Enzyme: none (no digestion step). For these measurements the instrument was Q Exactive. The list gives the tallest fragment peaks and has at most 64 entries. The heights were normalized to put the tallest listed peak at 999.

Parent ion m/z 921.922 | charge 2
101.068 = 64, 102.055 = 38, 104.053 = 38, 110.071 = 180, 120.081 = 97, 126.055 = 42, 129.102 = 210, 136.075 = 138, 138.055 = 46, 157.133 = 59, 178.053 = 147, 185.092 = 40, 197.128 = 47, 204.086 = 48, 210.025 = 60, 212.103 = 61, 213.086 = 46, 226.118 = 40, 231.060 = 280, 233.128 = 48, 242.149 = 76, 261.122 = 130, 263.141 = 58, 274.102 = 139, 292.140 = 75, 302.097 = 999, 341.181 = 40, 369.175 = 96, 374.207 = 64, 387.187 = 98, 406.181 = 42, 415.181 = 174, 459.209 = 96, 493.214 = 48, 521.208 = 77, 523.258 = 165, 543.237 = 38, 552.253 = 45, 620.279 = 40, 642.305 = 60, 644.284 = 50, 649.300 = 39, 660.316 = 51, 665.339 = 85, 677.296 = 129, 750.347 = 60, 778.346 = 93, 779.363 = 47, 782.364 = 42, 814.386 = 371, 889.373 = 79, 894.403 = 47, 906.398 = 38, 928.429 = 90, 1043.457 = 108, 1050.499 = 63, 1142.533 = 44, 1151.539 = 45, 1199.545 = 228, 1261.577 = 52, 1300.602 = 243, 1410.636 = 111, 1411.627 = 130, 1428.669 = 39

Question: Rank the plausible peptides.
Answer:
#1 DDAIQTGVDNPGHPYIM 99%

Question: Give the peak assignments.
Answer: 263.14 y2; 523.26 y4; 660.32 y5; 814.39 y7; 928.43 y8; 1043.46 y9; 1142.53 y10; 1199.55 y11; 1300.60 y12; 1428.67 y13; 231.06 b2; 302.10 b3; 415.18 b4; 543.24 b5; 644.28 b6; 1410.64 y13-H2O; 1411.63 y13-NH3; 782.36 b8-H2O; 274.10 a3; 387.19 a4; 212.10 NP internal; 233.13 PY-CO internal; 242.15 IQ internal; 261.12 PY internal; 292.14 PGH internal; 374.21 PYI internal; 406.18 NPGH internal; 552.25 PGHPY internal; 665.34 PGHPYI internal; 104.05 immonium M; 110.07 immonium H; 136.08 immonium Y